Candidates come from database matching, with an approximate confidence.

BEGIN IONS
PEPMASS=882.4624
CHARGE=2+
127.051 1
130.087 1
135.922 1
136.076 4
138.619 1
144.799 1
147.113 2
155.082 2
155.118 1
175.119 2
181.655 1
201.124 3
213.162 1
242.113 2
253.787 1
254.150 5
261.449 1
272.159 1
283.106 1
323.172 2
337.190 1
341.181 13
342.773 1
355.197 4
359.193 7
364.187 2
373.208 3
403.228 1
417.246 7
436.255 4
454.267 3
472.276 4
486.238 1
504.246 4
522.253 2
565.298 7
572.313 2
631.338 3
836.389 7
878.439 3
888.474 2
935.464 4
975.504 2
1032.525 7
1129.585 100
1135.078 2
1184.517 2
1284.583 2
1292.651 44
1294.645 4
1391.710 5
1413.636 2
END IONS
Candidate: ISATVYPGSSGIVDIER [0.99]
PTMs: none
Formula: C77H126N20O27
Mass error: +0.1 ppm
Intensity explained: 75%
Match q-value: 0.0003
Measured neutral mass: 1762.910 Da
Order taken from the database: I1-S2, S10-I12, V13-D14, I15-E16
Peak labels:
175.119	y1
417.246	y3
631.338	y5
888.474	y8
975.504	y9
1032.525	y10
1129.585	y11
565.298	y11++
1292.651	y12
1391.710	y13
201.124	b2
272.159	b3
373.208	b4
472.276	b5
254.150	b3-H2O
355.197	b4-H2O
454.267	b5-H2O
155.082	PG internal
242.113	PGS internal
359.193	SATV internal
364.187	TVY internal
136.076	imm Y

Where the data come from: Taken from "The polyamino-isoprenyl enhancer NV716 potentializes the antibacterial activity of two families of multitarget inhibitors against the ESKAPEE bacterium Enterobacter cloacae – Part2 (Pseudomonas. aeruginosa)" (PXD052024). Derived from Pseudomonas aeruginosa BWHPSA046. Experimental condition: strain: PAO1; material: total cell lysate; extract: streptavidin enrichment of desthiobiotin-clicked proteins. The digesting enzyme was trypsin. Instrument for these spectra: Q Exactive Plus. Fragments with a clear isotope pattern were recalculated as singly charged ions.